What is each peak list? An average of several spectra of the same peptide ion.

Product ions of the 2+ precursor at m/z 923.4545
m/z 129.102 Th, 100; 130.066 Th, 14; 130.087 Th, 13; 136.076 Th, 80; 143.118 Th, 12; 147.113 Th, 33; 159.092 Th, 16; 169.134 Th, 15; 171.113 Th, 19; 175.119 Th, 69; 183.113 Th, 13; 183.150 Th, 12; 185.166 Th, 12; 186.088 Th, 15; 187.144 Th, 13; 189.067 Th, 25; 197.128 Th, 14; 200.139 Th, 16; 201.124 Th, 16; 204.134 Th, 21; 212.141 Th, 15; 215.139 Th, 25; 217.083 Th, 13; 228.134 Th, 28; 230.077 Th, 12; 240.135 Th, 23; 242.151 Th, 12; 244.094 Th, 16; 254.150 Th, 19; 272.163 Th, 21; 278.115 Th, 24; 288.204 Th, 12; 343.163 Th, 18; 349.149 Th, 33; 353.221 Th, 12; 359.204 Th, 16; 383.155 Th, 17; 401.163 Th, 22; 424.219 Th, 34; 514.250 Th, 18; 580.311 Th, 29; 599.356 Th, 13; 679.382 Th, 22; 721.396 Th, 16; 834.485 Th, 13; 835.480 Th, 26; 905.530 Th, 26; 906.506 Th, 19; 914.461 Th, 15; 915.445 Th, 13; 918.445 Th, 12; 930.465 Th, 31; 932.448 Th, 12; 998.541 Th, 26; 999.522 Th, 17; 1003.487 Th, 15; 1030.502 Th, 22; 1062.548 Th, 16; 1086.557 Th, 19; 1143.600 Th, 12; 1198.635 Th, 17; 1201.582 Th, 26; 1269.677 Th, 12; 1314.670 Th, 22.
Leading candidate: INDW[Trioxidation]ASIYGVVGVGYGK
Chance of being right: 99%
Mods: trioxidation on W4; Calculated monoisotopic mass: 1844.8945 Da; Matched intensity: 42%; Backbone bonds with an ion: 11 of 16; Protein match: Outer membrane protein X (ompX, P0A917)
Peak assignments:
mz,ion
147.113,y1
204.134,y2
424.219,y4
580.311,y6
679.382,y7
835.480,y9
998.541,y10
1198.635,y12
1269.677,y13
228.134,b2
343.163,b3
129.102,y1-H2O
130.087,y1-NH3
200.139,a2
914.461,precursor-H2O^2+
254.150,ASI-H2O internal
272.163,ASI internal
278.115,GYG internal
136.076,imm(Y)
159.092,imm(W)

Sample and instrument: The biological source of the sample is Escherichia coli. Tandem mass spectra were obtained by HCD.